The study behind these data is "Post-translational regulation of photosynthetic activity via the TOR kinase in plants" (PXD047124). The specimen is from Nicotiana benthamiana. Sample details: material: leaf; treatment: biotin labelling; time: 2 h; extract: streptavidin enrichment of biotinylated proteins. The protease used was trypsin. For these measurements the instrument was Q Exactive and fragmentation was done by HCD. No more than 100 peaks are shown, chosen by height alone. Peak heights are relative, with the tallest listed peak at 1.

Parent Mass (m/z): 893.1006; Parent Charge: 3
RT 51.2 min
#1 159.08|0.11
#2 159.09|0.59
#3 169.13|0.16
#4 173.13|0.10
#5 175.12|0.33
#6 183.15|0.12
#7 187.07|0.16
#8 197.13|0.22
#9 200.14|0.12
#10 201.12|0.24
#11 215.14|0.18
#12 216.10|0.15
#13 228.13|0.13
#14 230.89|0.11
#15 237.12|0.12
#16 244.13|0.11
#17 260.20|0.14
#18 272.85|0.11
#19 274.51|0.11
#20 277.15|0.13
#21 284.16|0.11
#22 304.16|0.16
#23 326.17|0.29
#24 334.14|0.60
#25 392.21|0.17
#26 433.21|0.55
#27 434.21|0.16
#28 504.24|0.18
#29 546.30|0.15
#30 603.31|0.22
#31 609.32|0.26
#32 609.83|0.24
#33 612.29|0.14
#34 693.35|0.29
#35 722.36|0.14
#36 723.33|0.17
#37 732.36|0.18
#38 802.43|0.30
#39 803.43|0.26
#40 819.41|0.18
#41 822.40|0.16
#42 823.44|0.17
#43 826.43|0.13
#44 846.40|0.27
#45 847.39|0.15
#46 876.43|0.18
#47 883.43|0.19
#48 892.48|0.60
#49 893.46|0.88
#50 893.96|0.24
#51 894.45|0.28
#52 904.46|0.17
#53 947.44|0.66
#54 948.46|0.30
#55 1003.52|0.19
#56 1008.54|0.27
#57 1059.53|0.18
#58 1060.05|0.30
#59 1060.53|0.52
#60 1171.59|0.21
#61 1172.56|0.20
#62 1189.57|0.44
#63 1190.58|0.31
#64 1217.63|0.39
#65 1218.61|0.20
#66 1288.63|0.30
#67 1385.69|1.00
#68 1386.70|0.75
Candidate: DAFVLYDTYGFPVEITNEVAEER 90%
Modifications: none; Molecular formula: C122H177N27O41; Calculated mass: 2676.2595 Da; Matched intensity: 49%; Stretches of unproven order: D1-A2, Y6-F11, A20-E21
Fragment matches:
* 1385.69 = y12
* 1386.70 = y12 isotope
* 947.44 = y8
* 334.14 = b3
* 433.21 = b4
* 1060.53 = y9
* 1189.57 = y10
* 175.12 = y1
* 1190.58 = y10 isotope
* 1288.63 = y11
* 693.35 = y12++
* 326.17 = internal-PVE
* 846.40 = y7
* 603.31 = y5
* 197.13 = internal-PV
* 1172.56 = y20++
* 504.24 = y4
* 215.14 = internal-IT
* 732.36 = y6
* 434.21 = b4 isotope
* 187.07 = b2
* 169.13 = internal-PV-CO
* 304.16 = y2
* 546.30 = b5
* 216.10 = internal-TN
* 277.15 = internal-LY
* 159.08 = a2